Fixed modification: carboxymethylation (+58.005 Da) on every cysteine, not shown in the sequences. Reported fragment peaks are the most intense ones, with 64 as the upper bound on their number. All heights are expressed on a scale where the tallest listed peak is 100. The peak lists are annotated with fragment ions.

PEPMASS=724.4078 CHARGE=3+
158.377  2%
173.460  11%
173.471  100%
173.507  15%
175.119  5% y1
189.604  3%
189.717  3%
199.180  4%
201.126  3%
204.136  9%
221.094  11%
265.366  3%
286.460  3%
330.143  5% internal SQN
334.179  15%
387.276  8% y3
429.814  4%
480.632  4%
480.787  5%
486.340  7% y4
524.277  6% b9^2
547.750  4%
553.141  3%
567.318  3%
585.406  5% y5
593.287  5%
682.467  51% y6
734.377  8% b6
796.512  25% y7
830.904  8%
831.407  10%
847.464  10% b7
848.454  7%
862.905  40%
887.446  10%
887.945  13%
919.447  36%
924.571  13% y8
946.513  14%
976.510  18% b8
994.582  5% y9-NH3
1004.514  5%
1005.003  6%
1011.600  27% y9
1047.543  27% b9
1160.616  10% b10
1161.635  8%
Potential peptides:
1. KFESEILEAISQNPVVIVR 99%
Modifications: none; Molecular formula: C98H163N25O30; Calculated mass: 2170.1998 Da; Matched intensity: 39%; Backbone bonds with an ion: 12 of 18; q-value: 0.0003; Residues whose order the peaks leave open: K1-I6, I17-V18

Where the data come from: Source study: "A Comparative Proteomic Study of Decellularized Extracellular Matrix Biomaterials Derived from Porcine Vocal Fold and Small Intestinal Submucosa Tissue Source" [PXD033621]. The analysed material came from Sus scrofa. Sample details: material: small intestinal submucosa; treatment: decellularized (commercial). Cleavage enzyme: trypsin. These spectra were measured on Orbitrap Fusion.